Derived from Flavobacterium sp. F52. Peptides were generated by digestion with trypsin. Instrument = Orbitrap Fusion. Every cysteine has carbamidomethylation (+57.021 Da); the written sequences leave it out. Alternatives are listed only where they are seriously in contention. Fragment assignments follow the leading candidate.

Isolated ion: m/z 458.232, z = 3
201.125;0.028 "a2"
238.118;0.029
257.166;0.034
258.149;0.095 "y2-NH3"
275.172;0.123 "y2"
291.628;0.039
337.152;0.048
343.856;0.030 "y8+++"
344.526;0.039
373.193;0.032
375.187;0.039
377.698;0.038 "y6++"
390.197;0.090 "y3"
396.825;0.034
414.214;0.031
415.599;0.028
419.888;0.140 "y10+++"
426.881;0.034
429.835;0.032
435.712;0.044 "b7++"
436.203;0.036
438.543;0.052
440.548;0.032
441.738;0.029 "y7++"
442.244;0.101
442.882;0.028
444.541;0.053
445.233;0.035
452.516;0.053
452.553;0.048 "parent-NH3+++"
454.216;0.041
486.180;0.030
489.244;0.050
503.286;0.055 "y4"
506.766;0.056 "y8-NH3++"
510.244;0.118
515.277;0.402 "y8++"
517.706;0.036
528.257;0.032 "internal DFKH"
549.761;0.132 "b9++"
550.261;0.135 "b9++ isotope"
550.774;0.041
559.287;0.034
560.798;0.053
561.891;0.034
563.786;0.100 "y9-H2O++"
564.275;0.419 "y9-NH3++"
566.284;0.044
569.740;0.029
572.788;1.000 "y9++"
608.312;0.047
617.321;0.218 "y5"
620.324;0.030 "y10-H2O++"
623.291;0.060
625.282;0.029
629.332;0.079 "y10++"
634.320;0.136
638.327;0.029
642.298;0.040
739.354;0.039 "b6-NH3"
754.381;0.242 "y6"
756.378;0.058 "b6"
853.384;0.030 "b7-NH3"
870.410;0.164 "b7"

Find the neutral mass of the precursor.
The value is 1371.674 Da, the product of (m/z − 1.00728) and 3.

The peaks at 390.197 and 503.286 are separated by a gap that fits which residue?
The two peaks differ by 113.089; this matches leucine or isoleucine (L/I), residue mass 113.084.

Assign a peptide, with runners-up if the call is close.
DLDFKHNLDQK [99%]